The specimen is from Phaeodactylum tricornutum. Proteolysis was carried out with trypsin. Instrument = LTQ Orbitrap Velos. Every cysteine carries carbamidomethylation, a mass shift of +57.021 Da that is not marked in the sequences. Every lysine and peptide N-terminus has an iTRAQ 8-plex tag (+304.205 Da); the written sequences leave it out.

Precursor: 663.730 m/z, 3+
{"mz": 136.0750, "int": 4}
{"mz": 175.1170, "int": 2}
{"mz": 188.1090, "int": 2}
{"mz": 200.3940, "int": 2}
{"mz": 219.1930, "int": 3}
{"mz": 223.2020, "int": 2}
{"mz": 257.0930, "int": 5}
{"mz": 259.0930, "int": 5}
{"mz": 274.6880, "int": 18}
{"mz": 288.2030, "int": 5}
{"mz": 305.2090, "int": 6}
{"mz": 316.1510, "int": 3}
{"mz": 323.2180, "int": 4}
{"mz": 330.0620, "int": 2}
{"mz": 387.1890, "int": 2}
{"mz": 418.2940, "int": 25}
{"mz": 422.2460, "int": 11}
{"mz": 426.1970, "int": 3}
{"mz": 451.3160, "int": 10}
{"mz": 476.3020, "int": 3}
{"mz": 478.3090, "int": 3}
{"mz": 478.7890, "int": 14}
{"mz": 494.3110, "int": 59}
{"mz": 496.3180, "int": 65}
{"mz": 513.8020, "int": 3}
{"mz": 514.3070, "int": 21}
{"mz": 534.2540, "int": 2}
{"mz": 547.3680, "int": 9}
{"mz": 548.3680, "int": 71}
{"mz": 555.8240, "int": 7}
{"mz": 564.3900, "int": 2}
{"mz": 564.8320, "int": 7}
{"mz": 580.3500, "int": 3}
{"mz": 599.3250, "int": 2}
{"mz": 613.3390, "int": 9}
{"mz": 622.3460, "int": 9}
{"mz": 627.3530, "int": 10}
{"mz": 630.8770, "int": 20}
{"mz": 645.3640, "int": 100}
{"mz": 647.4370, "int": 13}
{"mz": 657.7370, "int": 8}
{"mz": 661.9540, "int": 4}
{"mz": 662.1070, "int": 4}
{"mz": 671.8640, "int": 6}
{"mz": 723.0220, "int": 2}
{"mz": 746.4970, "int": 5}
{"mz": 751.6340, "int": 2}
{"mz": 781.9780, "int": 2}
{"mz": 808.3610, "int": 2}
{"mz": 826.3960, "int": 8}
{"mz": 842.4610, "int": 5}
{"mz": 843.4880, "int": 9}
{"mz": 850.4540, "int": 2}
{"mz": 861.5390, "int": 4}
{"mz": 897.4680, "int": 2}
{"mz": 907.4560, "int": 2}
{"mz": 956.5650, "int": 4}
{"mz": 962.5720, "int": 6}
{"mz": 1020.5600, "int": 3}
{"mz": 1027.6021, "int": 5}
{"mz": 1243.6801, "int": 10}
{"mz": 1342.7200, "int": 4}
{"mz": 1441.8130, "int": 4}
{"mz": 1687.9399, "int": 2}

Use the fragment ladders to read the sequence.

The precursor at m/z 663.730, charge 3+, has a neutral mass of 1988.168 Da.

The y-ion series, read from the C-terminus, with a start of 19.018 (water plus a proton):
y1 451.3160: +432.2982 = K(+304.21)
y2 548.3680: +97.0520 = P
y3 647.4370: +99.0690 = V
y4 746.4970: +99.0600 = V
y5 861.5390: +115.0420 = D
y6 962.5720: +101.0330 = T
MH+ - last y ion: 1026.60 = residues not identified by this step

Beginning at a proton (1.007), read the b ions from the N-terminus:
b1 418.2940: +417.2867 = L/I with the terminal +304.21
b ion 843.4880: +425.1940 = residues not identified by this step
b ion 956.5650: +113.0770 = L/I
b ion 1027.6021: +71.0371 = A
b ion 1243.6801: +216.0780 = a mass that would fit D + T, or E + S
b ion 1441.8130: +198.1329 = maybe V + V
From the final b ion to the whole peptide (MH+ minus water): 529.35 = a mass that would fit K(+304.21) + P

The steps fix L[gap 425.1940]LATDVVPK, where a mass stands for residues that they leave open. L = Leu or Ile.

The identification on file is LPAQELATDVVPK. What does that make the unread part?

Gap 425.1940 -> PAQE (425.191)
The peptide's calculated mass is 1988.177 Da.

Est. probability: 0.99
Ions assigned:
451.3160 y1+
548.3680 y2+
274.6880 y2++
647.4370 y3+
746.4970 y4+
861.5390 y5+
962.5720 y6+
418.2940 b1+
843.4880 b5+
956.5650 b6+
1027.6021 b7+
1243.6801 b9+
1441.8130 b11+
316.1510 internal TDV
426.1970 internal PAQE
305.2090 tag ion